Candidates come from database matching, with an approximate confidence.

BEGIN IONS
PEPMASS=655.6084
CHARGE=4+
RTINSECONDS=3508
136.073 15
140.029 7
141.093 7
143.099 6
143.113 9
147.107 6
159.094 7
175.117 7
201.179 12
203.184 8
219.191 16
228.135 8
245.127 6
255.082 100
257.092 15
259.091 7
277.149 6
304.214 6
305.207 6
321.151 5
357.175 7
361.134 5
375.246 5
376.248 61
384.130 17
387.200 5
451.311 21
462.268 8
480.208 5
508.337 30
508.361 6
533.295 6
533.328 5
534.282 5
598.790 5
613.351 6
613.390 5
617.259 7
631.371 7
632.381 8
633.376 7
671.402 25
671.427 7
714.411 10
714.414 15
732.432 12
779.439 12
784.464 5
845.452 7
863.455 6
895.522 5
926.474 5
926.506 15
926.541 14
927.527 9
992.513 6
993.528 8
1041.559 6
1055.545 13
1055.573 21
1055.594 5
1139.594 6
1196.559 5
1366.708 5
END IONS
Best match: [+304.2054]-APGTTMEFGVALVEQLYGK[+304.2054] (very strong)
Elemental formula: C105[13C]14H191N27[15N]2O34S | Precursor mass error: -7.4 ppm | Backbone bonds with an ion: 9 of 18 | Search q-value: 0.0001 | Order taken from the database: P2-T4, F8-A11, L12-L16
Ion assignments: b1 376.248, y2 508.337, y3 671.402, y1 451.311, immonium Y 136.073, b5 732.432, b5-H2O 714.411, GVA internal 228.135, VEQ internal 357.175, PGTTME internal 617.259, b4 631.371, b6-H2O 845.452, b6 863.455, b7 992.513, b4-H2O 613.351, y5-NH3 895.522, b11 1366.708

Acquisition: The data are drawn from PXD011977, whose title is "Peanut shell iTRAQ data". Biological source: Arachis hypogaea. Sample details: run type: fraction series; material: shell; extract: high-pH reversed-phase peptide fraction; itraq channels: mixed treatment conditions. The digest was prepared with trypsin. Source instrument: TripleTOF 5600.